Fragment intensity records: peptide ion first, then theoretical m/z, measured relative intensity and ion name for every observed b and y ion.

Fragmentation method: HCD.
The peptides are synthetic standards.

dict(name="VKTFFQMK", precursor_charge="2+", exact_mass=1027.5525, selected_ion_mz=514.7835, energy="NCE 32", m_z=[147.113, 228.171, 278.153, 329.218, 406.212, 465.249, 553.280, 700.349, 801.396, 929.491], abundance=[18, 24, 10, 5, 9, 30, 19, 22, 100, 8], label=["y1", "b2", "y2", "b3", "y3", "y7^2", "y4", "y5", "y6", "y7"])

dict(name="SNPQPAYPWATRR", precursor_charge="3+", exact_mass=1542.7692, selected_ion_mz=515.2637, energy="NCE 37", m_z=[175.119, 202.082, 299.135, 393.722, 475.254, 503.305, 510.772, 559.299, 623.328, 671.854, 689.384, 786.437, 949.500, 1020.537, 1117.590], abundance=[13, 10, 2, 15, 11, 2, 7, 100, 5, 17, 2, 11, 2, 2, 5], label=["y1", "b2", "b3", "y6^2", "y7^2", "y4", "y8^2", "y9^2", "y10^2", "y11^2", "y5", "y6", "y7", "y8", "y9"])

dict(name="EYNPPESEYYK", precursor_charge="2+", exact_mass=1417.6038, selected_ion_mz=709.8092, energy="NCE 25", m_z=[147.113, 293.113, 310.176, 407.156, 458.208, 473.239, 506.735, 563.756, 602.282, 689.314, 818.357, 915.409, 1012.462, 1126.505], abundance=[3, 19, 3, 16, 8, 3, 100, 19, 2, 5, 3, 30, 76, 12], label=["y1", "b2", "y2", "b3", "y7^2", "y3", "y8^2", "y9^2", "y4", "y5", "y6", "y7", "y8", "y9"])

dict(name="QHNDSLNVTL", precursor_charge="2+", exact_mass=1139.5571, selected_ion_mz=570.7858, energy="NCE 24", m_z=[132.102, 233.150, 266.125, 332.218, 348.159, 405.180, 446.261, 454.715, 505.239, 582.227, 695.311, 809.354, 908.422, 1009.470], abundance=[9, 100, 2, 5, 1, 35, 2, 44, 44, 3, 12, 59, 92, 7], label=["y1", "y2", "b2", "y3", "b6^2", "b7^2", "y4", "b8^2", "b9^2", "b5", "b6", "b7", "b8", "b9"])

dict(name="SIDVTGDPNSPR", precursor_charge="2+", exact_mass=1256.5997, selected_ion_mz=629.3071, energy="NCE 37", m_z=[175.119, 201.123, 272.172, 316.150, 359.204, 415.219, 570.299, 685.326, 742.348, 843.396, 942.464, 1057.491], abundance=[2, 22, 5, 38, 2, 1, 100, 3, 14, 29, 9, 19], label=["y1", "b2", "y2", "b3", "y3", "b4", "y5", "y6", "y7", "y8", "y9", "y10"])

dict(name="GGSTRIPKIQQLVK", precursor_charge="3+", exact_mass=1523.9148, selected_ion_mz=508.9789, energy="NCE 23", m_z=[115.050, 147.113, 246.181, 286.661, 335.188, 364.737, 399.235, 455.777, 459.231, 477.311, 487.324, 572.315, 583.836, 615.382, 640.378, 689.912, 728.466, 797.463], abundance=[3, 73, 11, 6, 13, 48, 22, 43, 8, 31, 7, 53, 26, 30, 50, 100, 30, 30], label=["b2", "y1", "y2", "b6^2", "b7^2", "y6^2", "b8^2", "b9^2", "b5", "y8^2", "y4", "b6", "b11^2", "y5", "b12^2", "b13^2", "y6", "b8"])

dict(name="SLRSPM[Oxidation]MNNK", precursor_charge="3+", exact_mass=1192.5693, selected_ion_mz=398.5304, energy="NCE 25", m_z=[147.113, 201.123, 222.632, 261.156, 271.158, 344.676, 357.224, 375.199, 375.667, 444.257, 497.234, 506.239, 553.776, 653.275, 688.345, 750.327], abundance=[8, 12, 1, 7, 28, 10, 6, 15, 8, 16, 100, 43, 32, 8, 7, 1], label=["y1", "b2", "b4^2", "y2", "b5^2", "b6^2", "b3", "y3", "y6^2", "b4", "y8^2", "y4", "y9^2", "y5", "b6", "y6"])

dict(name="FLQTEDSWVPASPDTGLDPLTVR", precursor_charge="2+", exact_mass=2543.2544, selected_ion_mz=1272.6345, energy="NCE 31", m_z=[175.119, 261.160, 274.187, 375.235, 389.218, 490.266, 585.372, 619.309, 700.399, 719.880, 734.336, 821.368, 870.504, 971.552, 1007.447, 1106.515, 1183.632, 1270.664, 1341.701, 1438.754, 1537.822, 1723.901, 1810.933], abundance=[6, 3, 1, 3, 6, 3, 100, 2, 2, 1, 4, 3, 3, 12, 4, 3, 15, 6, 3, 99, 12, 3, 2], label=["y1", "b2", "y2", "y3", "b3", "b4", "y5", "b5", "y6", "y14^2", "b6", "b7", "y8", "y9", "b8", "b9", "y11", "y12", "y13", "y14", "y15", "y16", "y17"])

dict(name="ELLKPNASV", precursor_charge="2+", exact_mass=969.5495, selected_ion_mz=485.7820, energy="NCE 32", m_z=[118.086, 205.118, 243.134, 276.155, 356.218, 390.198, 484.313, 487.251, 615.346, 695.409, 728.430, 766.446, 841.514, 853.478], abundance=[85, 96, 47, 2, 9, 3, 3, 100, 57, 5, 62, 22, 3, 11], label=["y1", "y2", "b2", "y3", "b3", "y4", "b4", "y5", "y6", "b6", "y7", "b7", "y8", "b8"])

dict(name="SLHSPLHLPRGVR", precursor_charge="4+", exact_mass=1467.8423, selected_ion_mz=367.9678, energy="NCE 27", m_z=[175.119, 201.123, 261.637, 278.840, 292.685, 316.535, 331.209, 338.182, 348.886, 349.227, 377.896, 386.709, 417.756, 423.583, 425.214, 461.277, 474.299, 522.267, 522.825, 566.341, 584.363, 635.351, 697.447], abundance=[9, 7, 4, 23, 33, 1, 4, 9, 14, 65, 21, 4, 100, 64, 11, 3, 20, 5, 94, 56, 7, 6, 2], label=["y1", "b2", "b5^2", "y7^3", "y5^2", "y8^3", "y3", "b3", "y9^3", "y6^2", "y10^3", "b7^2", "y7^2", "y11^3", "b4", "y12^3", "y8^2", "b5", "y9^2", "y10^2", "y5", "b6", "y6"])